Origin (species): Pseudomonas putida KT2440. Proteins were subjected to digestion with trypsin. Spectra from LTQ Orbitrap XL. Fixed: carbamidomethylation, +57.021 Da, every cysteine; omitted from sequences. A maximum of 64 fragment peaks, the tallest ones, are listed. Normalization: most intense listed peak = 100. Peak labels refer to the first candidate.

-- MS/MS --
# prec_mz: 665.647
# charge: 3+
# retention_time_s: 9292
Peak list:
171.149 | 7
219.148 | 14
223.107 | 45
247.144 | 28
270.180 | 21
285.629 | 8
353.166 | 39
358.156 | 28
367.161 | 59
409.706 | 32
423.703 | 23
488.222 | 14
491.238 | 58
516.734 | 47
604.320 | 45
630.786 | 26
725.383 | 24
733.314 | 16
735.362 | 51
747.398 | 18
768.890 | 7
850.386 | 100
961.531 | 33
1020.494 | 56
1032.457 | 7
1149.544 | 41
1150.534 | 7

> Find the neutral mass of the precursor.
Evaluating 3 × (m/z − 1.00728) gives 1993.919 Da.

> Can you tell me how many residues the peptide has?
Residue count: 17.

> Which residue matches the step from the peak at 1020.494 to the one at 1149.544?
Gap: 129.050 | Match: glutamate (E) | Residue mass: 129.043

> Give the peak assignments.
ion	m/z
y4+	491.238
y5+	604.320
y6+	735.362
y7+	850.386
y9+	1020.494
y10+	1149.544
b5++	285.629
b6+	733.314
b6++	367.161
b7++	423.703
b8++	488.222
b9+	1032.457
b9++	516.734
b11++	630.786
b6-H2O++	358.156

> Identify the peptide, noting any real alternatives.
HHAHSYIEGIDMLANMR (prob. 0.99)

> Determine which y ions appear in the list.
y4, y5, y6, y7, y9 and y10.

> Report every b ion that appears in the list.
b5, b6, b7, b8, b9 and b11.

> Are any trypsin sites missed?
None were missed.

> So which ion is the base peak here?
For m/z 850.386, the assignment is y7+: the last 7 residues (DMLANMR), charge 1+.